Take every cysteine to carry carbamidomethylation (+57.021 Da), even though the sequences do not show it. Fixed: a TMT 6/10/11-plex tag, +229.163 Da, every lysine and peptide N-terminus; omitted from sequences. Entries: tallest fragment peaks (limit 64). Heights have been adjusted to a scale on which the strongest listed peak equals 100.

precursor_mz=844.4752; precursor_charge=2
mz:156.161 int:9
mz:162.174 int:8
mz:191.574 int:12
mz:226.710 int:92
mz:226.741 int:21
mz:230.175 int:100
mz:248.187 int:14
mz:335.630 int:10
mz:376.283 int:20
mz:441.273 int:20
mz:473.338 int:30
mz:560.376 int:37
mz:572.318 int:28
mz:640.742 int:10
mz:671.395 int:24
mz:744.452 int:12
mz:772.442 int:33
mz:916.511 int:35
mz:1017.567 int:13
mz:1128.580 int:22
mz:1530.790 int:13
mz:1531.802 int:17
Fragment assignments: whole tag 230.175, y1 376.283, b2 441.273, y2 473.338, y3 560.376, b3 572.318, b4 671.395, a5 744.452, b5 772.442, y7 916.511, y8 1017.567, b9 1128.580
Putative peptide: PNMVTPGSDSPK, 99%
PTMs: only the fixed ones
Theoretical neutral mass: 1686.9017 Da
Bond coverage: 7 of 11
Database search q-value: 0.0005

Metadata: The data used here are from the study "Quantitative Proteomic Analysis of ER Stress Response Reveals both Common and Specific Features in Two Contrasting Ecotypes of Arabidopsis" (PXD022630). Material from Arabidopsis thaliana was analysed. Conditions of this sample: material: whole seedlings. The sample was digested using trypsin. Run on Q Exactive, fragmented with HCD.